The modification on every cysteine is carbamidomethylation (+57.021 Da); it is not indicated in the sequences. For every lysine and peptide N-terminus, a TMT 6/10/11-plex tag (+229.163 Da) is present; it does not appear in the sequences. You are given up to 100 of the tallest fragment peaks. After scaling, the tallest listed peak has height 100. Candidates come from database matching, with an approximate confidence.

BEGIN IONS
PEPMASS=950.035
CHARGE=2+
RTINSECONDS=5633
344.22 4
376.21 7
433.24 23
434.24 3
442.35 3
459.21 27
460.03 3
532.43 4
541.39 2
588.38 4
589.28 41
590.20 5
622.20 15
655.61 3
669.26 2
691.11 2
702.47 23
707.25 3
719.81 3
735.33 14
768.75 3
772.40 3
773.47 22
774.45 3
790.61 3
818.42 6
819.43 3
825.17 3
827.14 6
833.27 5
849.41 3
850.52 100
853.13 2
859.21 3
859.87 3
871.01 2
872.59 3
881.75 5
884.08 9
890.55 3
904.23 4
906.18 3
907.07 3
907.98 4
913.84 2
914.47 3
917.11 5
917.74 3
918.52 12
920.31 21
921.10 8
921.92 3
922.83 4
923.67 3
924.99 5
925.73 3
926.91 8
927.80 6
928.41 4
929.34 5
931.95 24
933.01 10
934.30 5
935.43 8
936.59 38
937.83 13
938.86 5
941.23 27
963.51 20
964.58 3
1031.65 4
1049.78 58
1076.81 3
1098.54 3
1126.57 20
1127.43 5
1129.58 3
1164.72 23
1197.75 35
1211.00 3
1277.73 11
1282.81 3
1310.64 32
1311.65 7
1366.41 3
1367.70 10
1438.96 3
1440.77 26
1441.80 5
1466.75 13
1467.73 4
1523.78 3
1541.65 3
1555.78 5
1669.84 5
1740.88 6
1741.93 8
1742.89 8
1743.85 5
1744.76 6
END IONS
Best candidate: NDYLDIYAIGVGK
P(correct): 0.99
Modified residues: only the fixed ones; Calculated mass: 1898.0555 Da; Intensity explained: 70%; Cleavages seen: 12 of 12; Taxon: Homo sapiens; Measured neutral mass: 1898.055 Da
Matched peaks: 344.22 is b1; 376.21 is y1; 433.24 is y2; 434.24 is y2 13C; 459.21 is b2; 460.03 is b2 13C; 532.43 is y3; 589.28 is y4; 590.20 is y4 13C; 622.20 is b3; 702.47 is y5; 735.33 is b4; 773.47 is y6; 774.45 is y6 13C; 833.27 is b5-NH3; 850.52 is b5; 918.52 is y7-H2O; 935.43 is a6; 936.59 is y7; 941.23 is precursor-H2O^2; 963.51 is b6; 964.58 is b6 13C; 1031.65 is y8-H2O; 1049.78 is y8; 1098.54 is a7; 1126.57 is b7; 1127.43 is b7 13C; 1164.72 is y9; 1197.75 is b8; 1277.73 is y10; 1310.64 is b9; 1311.65 is b9 13C; 1367.70 is b10; 1440.77 is y11; 1441.80 is y11 13C; 1466.75 is b11; 1467.73 is b11 13C; 1523.78 is b12; 1555.78 is y12

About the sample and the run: Species sampled: Homo sapiens. The sample: material: bronchoalveolar lavage fluid supernatant; mixed groups: active TB pretreatment and end of treatment in one TMT set; extract: albumin and IgG depleted, C18 StageTip fractionated peptides; fraction: fraction 6. The digestion used trypsin. Recorded with CID fragmentation (instrument: Orbitrap Fusion Lumos). Expect fragment mass errors of up to 0.5 m/z.